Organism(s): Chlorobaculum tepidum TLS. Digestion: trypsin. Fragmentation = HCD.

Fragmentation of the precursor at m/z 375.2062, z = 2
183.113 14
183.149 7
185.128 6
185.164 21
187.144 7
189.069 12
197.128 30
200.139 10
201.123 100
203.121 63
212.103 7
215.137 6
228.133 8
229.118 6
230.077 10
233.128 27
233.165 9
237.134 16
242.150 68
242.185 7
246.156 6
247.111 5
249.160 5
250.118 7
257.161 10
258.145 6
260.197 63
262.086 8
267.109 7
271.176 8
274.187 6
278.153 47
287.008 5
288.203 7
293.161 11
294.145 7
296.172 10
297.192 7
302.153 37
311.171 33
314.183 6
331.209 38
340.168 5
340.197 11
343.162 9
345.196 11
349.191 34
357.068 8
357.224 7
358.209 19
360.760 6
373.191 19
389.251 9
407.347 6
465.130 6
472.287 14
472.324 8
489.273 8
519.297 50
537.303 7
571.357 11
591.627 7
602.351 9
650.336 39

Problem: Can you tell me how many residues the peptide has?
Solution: The peptide has 7 residues.

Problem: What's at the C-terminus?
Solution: That is lysine (K).

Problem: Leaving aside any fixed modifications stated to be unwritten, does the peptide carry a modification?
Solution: No, there is none to report.

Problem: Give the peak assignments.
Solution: 278.153 -> y2; 349.191 -> y3; 519.297 -> y5; 650.336 -> y6; 203.121 -> a2; 242.150 -> int. GLA; 302.153 -> int. MGL; 373.191 -> int. MGLA

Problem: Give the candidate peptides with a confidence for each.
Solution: VMGLAMK
Chance of being right: 90%